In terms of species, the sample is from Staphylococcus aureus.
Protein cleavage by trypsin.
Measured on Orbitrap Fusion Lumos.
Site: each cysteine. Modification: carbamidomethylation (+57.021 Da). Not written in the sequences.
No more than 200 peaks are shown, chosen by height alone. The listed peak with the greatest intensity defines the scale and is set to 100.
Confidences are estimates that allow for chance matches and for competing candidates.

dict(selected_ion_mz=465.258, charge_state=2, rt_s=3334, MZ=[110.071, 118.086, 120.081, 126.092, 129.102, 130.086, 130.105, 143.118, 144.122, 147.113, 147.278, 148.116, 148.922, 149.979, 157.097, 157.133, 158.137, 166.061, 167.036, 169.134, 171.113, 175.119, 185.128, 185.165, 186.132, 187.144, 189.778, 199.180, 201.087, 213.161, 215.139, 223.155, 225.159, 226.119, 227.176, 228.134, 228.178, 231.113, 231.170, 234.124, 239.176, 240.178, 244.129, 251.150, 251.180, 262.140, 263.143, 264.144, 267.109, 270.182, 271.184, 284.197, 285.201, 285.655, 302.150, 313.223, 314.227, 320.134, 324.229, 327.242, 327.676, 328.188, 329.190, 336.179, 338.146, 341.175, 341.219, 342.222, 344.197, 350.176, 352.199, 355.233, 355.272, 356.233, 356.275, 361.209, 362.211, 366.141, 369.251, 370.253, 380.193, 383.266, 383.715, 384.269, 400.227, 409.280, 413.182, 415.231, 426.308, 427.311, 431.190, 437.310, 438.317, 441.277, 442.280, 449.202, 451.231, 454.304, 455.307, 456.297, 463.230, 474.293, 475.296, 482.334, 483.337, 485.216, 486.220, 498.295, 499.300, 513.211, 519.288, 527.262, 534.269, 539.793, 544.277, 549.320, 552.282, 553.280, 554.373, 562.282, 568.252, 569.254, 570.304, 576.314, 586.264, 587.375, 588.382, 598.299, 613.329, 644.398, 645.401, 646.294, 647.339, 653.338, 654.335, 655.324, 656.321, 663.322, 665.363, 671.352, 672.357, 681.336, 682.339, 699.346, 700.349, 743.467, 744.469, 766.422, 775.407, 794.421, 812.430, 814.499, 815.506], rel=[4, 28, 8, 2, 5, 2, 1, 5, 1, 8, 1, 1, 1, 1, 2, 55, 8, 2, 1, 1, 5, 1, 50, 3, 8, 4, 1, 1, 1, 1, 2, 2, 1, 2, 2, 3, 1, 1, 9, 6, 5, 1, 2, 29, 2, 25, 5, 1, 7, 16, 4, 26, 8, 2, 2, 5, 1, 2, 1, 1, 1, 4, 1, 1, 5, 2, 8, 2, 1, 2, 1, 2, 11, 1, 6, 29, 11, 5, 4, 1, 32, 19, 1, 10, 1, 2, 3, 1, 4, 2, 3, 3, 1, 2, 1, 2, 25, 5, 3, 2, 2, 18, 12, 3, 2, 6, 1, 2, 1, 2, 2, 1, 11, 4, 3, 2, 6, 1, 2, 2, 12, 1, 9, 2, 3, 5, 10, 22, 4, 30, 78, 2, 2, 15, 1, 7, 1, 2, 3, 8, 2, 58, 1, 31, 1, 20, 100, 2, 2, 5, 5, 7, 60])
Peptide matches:
#1 LHEAFTLV, probability 95%
Molecular formula: C44H68N10O12
Theoretical neutral mass: 928.5018 Da
Intensity explained: 25%
Cleavages seen: 6 of 7
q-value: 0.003
Source protein: UPF0358 protein SAV1112 (SAV1112, Q99UZ0)
Neutral mass: 928.501 Da
Order not fixed by the main ion series: L1-H2
Peak identities:
mz,ion
110.071,H immonium
118.086,y1
120.081,F immonium
213.161,y2-H2O
223.155,a2
226.119,b4²⁺
231.170,y2
251.150,b2
320.134,internal HEA-H2O
338.146,internal HEA
341.175,b6-H2O²⁺
350.176,b6²⁺
352.199,a3
380.193,b3
449.202,internal EAFT
451.231,b4
485.216,internal HEAF
486.220,internal HEAF iso1
570.304,a5
598.299,b5
671.352,a6
672.357,a6 iso1
681.336,b6-H2O
682.339,b6-H2O iso1
699.346,b6
700.349,b6 iso1
794.421,b7-H2O
812.430,b7
Probable co-eluting peptide: LAVGLLVDK (2+), giving y1 147.113, b2 185.128, y2 262.140, b3 284.197, b4 341.219, y3 361.209, b5 454.304, y4 474.293, y5 587.375, y6 644.398, y7 743.467, y8 814.499